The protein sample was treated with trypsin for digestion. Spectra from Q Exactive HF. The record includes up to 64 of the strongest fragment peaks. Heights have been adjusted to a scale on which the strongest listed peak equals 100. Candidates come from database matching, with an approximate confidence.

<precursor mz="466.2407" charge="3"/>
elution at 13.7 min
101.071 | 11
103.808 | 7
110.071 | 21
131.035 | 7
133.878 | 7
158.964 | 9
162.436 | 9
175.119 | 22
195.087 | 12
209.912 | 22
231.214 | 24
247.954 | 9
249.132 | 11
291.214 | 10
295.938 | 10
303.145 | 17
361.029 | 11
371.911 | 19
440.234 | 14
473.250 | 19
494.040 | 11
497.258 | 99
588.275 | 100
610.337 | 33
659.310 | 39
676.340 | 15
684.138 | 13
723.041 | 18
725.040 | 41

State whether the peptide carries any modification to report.
Yes. What should be reported: an iTRAQ 4-plex tag on the N-terminus.

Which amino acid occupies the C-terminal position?
R, that is, arginine.

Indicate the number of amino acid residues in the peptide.
A total of 12 residues.

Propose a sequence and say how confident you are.
[+144.1021]-AEQDAQIGHGAR, 99%

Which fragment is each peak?
b4 at 588.275; y5 at 497.258; b5 at 659.310; y6 at 610.337; y1 at 175.119; imm. H at 110.071; b3 at 473.250; y4 at 440.234; GH internal at 195.087; y5++ at 249.132; imm. Q at 101.071

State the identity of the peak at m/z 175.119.
It is y1 at m/z 175.119: the last residue (R), charge 1+.

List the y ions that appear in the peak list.
y1, y4, y5 and y6.

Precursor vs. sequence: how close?
The error is +1.9 ppm relative to the theoretical m/z of 466.2398.